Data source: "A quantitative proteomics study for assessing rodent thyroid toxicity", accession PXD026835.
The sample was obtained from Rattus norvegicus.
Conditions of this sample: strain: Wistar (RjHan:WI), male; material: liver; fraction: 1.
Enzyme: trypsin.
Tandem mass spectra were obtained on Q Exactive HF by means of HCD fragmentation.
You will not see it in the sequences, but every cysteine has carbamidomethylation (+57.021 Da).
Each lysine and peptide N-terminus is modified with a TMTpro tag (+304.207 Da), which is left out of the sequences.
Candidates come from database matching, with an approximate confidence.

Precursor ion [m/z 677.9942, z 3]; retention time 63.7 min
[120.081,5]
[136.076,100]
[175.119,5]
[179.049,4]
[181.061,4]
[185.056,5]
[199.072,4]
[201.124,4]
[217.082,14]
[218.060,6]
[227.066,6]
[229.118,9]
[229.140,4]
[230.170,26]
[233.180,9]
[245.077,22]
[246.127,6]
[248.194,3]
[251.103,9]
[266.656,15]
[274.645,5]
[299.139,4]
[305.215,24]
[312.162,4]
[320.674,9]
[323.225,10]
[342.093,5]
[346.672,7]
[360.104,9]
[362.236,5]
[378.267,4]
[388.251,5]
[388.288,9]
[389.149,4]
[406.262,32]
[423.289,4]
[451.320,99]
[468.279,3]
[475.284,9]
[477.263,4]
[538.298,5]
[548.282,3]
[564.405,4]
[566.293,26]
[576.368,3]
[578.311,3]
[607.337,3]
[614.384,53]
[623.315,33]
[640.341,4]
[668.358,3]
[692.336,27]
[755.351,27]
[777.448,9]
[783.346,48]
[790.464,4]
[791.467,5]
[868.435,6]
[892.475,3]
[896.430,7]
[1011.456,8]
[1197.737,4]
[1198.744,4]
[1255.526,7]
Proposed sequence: TCGCLDEDYYK
ID confidence: high
Elemental formula: C75[13C]14H136N16[15N]4O29S2
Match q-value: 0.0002
Order taken from the database: none
Peak labels: {"451.32": "y1", "614.38": "y2", "777.45": "y3", "892.48": "y4", "406.26": "b1", "566.29": "b2", "623.32": "b3", "783.35": "b4", "896.43": "b5", "1011.46": "b6", "1255.53": "b8", "548.28": "b2-H2O", "378.27": "a1", "538.30": "a2", "755.35": "a4", "868.44": "a5", "201.12": "internal LD-CO", "217.08": "internal DE-CO", "218.06": "internal CG", "227.07": "internal DE-H2O", "229.12": "internal LD", "245.08": "internal DE", "342.09": "internal DED-H2O", "360.10": "internal DED", "389.15": "internal CLD", "136.08": "immonium Y", "305.22": "cleaved tag"}